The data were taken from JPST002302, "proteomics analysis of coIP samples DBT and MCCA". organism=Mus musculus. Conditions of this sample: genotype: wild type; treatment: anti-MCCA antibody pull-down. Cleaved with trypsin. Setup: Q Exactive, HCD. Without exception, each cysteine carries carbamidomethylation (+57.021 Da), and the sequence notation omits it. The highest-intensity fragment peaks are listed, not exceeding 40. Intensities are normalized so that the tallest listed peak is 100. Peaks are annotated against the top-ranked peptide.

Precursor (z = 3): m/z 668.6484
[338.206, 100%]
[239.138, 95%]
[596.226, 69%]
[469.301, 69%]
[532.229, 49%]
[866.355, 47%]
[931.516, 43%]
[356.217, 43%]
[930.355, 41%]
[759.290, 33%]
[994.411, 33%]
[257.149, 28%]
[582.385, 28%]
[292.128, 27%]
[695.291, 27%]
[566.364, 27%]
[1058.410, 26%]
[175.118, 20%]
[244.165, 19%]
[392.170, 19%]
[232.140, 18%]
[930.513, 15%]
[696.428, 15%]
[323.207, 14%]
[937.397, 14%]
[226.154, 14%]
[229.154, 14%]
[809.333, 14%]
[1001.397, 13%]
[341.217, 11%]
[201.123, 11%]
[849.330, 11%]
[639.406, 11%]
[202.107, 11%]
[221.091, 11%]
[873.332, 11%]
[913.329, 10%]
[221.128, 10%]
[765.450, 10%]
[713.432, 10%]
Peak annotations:
- 175.12: y(1)
- 232.14: y(2)
- 392.17: y(3)
- 596.23: y(5)
- 759.29: y(6)
- 873.33: y(7)
- 930.36: y(8)
- 1001.40: y(9)
- 1058.41: y(10)
- 257.15: b(2)
- 356.22: b(3)
- 469.30: b(4)
- 582.39: b(5)
- 639.41: b(6)
- 696.43: b(7)
- 532.23: y(5)-CH4SO
- 695.29: y(6)-CH4SO
- 809.33: y(7)-CH4SO
- 866.36: y(8)-CH4SO
- 913.33: y(8)-NH3
- 937.40: y(9)-CH4SO
- 994.41: y(10)-CH4SO
- 239.14: b(2)-H2O
- 338.21: b(3)-H2O
- 765.45: b(8)-H2O
- 229.15: a(2)
- 201.12: internal TV
- 221.09: internal YG
- 292.13: internal YGA
- 341.22: internal IIGG
Ranked matches:
* (+42.01)-ITVIIGGSYGAGNYGM(+15.99)CGR 0.90
PTMs: acetylation on the N-terminus and oxidation on M16
Formula: C85H134N24O28S2
Monoisotopic mass: 2002.9241 Da
Intensity explained: 84%
Protein match: Methylcrotonoyl-CoA carboxylase beta chain, mitochondrial (Mccc2, Q3ULD5)
Protein positions: 437-455
Neutral mass: 2002.923 Da